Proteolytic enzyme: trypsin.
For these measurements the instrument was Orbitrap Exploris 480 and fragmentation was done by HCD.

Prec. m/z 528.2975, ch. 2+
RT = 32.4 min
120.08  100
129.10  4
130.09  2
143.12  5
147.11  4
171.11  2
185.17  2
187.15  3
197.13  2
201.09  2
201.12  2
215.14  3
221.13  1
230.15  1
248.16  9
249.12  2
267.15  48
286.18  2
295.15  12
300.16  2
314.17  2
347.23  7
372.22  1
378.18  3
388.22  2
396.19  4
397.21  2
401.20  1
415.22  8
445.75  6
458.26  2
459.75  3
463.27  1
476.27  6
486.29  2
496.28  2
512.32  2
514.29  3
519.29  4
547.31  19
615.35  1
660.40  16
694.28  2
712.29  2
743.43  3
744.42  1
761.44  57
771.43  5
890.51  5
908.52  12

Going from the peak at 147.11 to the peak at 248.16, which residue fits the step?
A gap of 101.05 fits threonine (T), residue mass 101.05.

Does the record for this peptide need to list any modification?
No reportable modification.

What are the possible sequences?
1) FFTLAEVTK 0.99

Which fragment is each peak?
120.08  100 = immonium F
129.10  4 = y1-H2O
130.09  2 = y1-NH3
143.12  5 = ?
147.11  4 = y1
171.11  2 = ?
185.17  2 = ?
187.15  3 = internal-TL-CO
197.13  2 = internal-TL-H2O
201.09  2 = internal-AE
201.12  2 = internal-VT
215.14  3 = internal-TL
221.13  1 = internal-FT-CO
230.15  1 = y2-H2O
248.16  9 = y2
249.12  2 = internal-FT
267.15  48 = a2
286.18  2 = internal-TLA
295.15  12 = b2
300.16  2 = internal-AEV
314.17  2 = internal-LAE
347.23  7 = y3
372.22  1 = y7-H2O++
378.18  3 = b3-H2O
388.22  2 = ?
396.19  4 = b3
397.21  2 = ?
401.20  1 = internal-AEVT
415.22  8 = internal-TLAE
445.75  6 = y8-H2O++
458.26  2 = y4-H2O
459.75  3 = ?
463.27  1 = ?
476.27  6 = y4
486.29  2 = ?
496.28  2 = ?
512.32  2 = ?
514.29  3 = ?
519.29  4 = parent-H2O++
547.31  19 = y5
615.35  1 = ?
660.40  16 = y6
694.28  2 = ?
712.29  2 = ?
743.43  3 = y7-H2O
744.42  1 = y7-NH3
761.44  57 = y7
771.43  5 = ?
890.51  5 = y8-H2O
908.52  12 = y8